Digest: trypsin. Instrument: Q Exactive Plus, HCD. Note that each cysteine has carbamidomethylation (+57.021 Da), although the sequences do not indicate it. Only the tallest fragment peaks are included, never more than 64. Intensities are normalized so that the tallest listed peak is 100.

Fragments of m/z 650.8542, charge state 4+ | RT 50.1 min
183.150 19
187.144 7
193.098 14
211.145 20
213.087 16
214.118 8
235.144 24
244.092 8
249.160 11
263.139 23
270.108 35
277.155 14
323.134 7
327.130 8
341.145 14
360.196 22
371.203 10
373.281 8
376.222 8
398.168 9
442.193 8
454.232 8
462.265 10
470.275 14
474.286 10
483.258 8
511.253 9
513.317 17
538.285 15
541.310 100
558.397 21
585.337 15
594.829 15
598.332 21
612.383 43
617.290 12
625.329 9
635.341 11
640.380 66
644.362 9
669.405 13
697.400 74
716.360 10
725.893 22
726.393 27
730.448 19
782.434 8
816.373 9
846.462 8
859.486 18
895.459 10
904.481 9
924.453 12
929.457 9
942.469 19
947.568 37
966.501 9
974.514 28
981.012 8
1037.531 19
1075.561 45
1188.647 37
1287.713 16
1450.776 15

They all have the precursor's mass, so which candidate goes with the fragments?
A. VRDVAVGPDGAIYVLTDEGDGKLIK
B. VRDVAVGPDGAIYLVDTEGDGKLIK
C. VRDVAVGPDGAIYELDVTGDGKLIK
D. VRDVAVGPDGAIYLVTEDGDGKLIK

VRDVAVGPDGAIYVLTDEGDGKLIK, candidate A. b and y ions that find a matching peak: 25 for A, 22 for B, 19 for C and 22 for D.

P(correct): 0.99
Labelled peaks:
m/z 187.144: y3²⁺
m/z 213.087: internal-PD
m/z 235.144: internal-YV-CO
m/z 244.092: internal-DGA
m/z 249.160: internal-IY-CO
m/z 263.139: internal-YV
m/z 270.108: internal-GPD
m/z 277.155: internal-IY
m/z 327.130: internal-GPDG
m/z 341.145: internal-PDGA
m/z 371.203: b3
m/z 373.281: y3
m/z 376.222: internal-IYV
m/z 454.232: internal-PDGAI
m/z 470.275: b4
m/z 513.317: a5
m/z 538.285: y10²⁺
m/z 541.310: b5
m/z 558.397: y5
m/z 594.829: y11²⁺
m/z 612.383: a6
m/z 617.290: internal-PDGAIY
m/z 635.341: y18³⁺
m/z 640.380: b6
m/z 644.362: y12²⁺
m/z 669.405: a7
m/z 697.400: b7
m/z 725.893: y13²⁺
m/z 726.393: y13²⁺ iso1
m/z 730.448: y7
m/z 782.434: y14²⁺
m/z 846.462: y16²⁺
m/z 859.486: y8
m/z 895.459: y17-NH3²⁺
m/z 966.501: b10
m/z 974.514: y9
m/z 981.012: y19²⁺
m/z 1037.531: b11
m/z 1075.561: y10
m/z 1188.647: y11
m/z 1287.713: y12
m/z 1450.776: y13